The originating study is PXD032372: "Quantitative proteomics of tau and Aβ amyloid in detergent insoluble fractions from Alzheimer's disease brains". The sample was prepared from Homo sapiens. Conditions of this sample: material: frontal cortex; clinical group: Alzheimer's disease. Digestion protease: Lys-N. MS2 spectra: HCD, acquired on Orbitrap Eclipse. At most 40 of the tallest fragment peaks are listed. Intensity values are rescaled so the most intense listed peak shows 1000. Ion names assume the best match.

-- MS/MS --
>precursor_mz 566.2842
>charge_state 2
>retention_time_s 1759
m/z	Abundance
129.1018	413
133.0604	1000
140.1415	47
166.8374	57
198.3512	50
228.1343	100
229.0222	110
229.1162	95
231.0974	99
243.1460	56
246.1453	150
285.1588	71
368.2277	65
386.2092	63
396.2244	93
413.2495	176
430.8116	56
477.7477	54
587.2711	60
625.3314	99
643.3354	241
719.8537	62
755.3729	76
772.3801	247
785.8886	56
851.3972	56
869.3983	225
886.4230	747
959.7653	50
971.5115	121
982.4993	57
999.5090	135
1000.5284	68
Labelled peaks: 133.06 -> y1; 228.13 -> y2-H2O; 229.12 -> y2-NH3; 231.10 -> int(TE); 243.15 -> b2; 246.15 -> y2; 396.22 -> b4-NH3; 413.25 -> b4; 625.33 -> b6-H2O; 643.34 -> b6; 772.38 -> b7; 869.40 -> b8-NH3; 886.42 -> b8; 971.51 -> a9; 999.51 -> b9
Proposed peptide: KNGITEENLN
Posterior probability: 0.99
Next best: n/a
Modified residues: none | Chemical formula: C46H78N14O19 | Calculated mass: 1130.5568 Da | Precursor mass error: -2.6 ppm | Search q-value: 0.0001 | From protein: Syntaxin-binding protein 1 (STXBP1, P61764) | Protein positions: 415-424 | Order not shown by the fragments: K1-N2, G3-I4, T5-E6